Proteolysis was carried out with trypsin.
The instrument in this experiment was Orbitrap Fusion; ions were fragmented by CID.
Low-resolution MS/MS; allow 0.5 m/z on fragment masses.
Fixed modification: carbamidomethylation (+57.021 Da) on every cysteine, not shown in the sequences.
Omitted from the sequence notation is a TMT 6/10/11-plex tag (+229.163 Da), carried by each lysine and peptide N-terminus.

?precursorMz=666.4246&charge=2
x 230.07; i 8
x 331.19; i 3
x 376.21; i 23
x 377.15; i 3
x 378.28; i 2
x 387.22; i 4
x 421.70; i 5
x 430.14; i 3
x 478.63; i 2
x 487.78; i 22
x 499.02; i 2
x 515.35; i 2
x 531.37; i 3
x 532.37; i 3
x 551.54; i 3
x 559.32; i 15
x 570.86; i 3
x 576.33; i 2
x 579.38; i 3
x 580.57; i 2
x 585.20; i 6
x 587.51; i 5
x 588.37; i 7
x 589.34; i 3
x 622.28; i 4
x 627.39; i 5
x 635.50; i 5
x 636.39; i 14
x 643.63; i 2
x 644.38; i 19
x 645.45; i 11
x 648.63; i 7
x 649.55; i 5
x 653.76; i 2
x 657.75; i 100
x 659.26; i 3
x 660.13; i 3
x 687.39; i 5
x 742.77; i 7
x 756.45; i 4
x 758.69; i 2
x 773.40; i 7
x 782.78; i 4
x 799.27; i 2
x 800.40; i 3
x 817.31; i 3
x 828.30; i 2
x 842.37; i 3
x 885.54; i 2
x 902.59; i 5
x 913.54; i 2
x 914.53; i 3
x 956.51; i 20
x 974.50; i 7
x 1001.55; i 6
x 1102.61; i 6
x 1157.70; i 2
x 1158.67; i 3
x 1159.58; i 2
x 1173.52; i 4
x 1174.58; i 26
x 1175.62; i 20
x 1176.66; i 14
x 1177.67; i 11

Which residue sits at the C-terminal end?
Lysine, i.e. K.

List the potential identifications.
TVEQLRK - 99%

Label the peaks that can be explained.
657.75 parent-H2O²⁺ | 376.21 y1 | 956.51 b6 | 559.32 b3 | 645.45 y3 | 773.40 y4 | 1001.55 y6 | 902.59 y5 | 687.39 b4 | 627.39 y3-H2O | 387.22 y4²⁺ | 756.45 y4-NH3 | 800.40 b5 | 331.19 b1 | 430.14 b2 | 377.15 y1 M+1 | 531.37 a3 | 532.37 y2 | 515.35 y2-NH3 | 885.54 y5-NH3

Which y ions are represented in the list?
y1, y2, y3, y4, y5 and y6.

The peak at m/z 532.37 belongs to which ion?
The ion at m/z 532.37 is y2, corresponding to the last 2 residues (RK), charge 1+.